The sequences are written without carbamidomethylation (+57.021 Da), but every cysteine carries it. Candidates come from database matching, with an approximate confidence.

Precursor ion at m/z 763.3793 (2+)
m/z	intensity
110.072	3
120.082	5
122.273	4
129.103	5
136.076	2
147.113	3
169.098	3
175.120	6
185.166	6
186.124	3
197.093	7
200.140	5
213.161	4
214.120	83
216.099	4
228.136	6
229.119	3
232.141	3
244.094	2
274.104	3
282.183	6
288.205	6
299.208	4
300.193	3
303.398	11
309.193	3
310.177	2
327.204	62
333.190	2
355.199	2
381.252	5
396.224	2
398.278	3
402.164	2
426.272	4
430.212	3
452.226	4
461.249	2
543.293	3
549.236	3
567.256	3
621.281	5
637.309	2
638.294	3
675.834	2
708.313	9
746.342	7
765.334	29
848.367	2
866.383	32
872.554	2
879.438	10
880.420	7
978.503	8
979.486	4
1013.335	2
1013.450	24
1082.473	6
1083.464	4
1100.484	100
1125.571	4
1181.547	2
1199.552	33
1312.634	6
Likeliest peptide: VNLVSFTGSCQTGR - 0.99
Mods: only the fixed ones
Chemical formula: C63H104N20O22S
Calculated monoisotopic mass: 1524.7355 Da
Precursor error: +5.6 ppm
Intensity explained: 79%
Cleavages seen: 12 of 13
Protein match: aldehyde dehydrogenase (NAD(+)) (Aldh7A1, Q8SXQ1)
Taxon: Drosophila melanogaster
Ion assignments:
110.072	3	none
120.082	5	Imm-F
122.273	4	none
129.103	5	none
136.076	2	none
147.113	3	none
169.098	3	none
175.120	6	y_1
185.166	6	internal LV-CO
186.124	3	a_2
197.093	7	b_2-NH3
200.140	5	internal NL-CO
213.161	4	internal LV
214.120	83	b_2
216.099	4	none
228.136	6	internal NL
229.119	3	none
232.141	3	y_2
244.094	2	none
274.104	3	none
282.183	6	internal LVS-H2O
288.205	6	none
299.208	4	a_3
300.193	3	internal LVS
303.398	11	none
309.193	3	b_3-H2O
310.177	2	b_3-NH3
327.204	62	b_3
333.190	2	y_3
355.199	2	none
381.252	5	none
396.224	2	none
398.278	3	a_4
402.164	2	none
426.272	4	b_4
430.212	3	none
452.226	4	none
461.249	2	y_4
543.293	3	none
549.236	3	none
567.256	3	none
621.281	5	y_5
637.309	2	none
638.294	3	none
675.834	2	none
708.313	9	y_6
746.342	7	none
765.334	29	y_7
848.367	2	y_8-H2O
866.383	32	y_8
872.554	2	none
879.438	10	none
880.420	7	none
978.503	8	none
979.486	4	none
1013.335	2	none
1013.450	24	y_9
1082.473	6	y_10-H2O
1083.464	4	y_10-NH3
1100.484	100	y_10
1125.571	4	none
1181.547	2	y_11-H2O
1199.552	33	y_11
1312.634	6	y_12
Probably co-isolated: TGDQFVLEANGYGR [z=2] - b_3 274.104, b_4 402.164, y_4 452.226, b_5 549.236, y_6 637.309, y_8 879.438, y_9 978.503, y_10 1125.571

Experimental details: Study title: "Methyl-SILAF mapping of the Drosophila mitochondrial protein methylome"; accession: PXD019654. The material is from Drosophila melanogaster. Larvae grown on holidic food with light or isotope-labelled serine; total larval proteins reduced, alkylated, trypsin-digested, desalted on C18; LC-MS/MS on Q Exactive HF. The digestion used trypsin. Ions fragmented via HCD.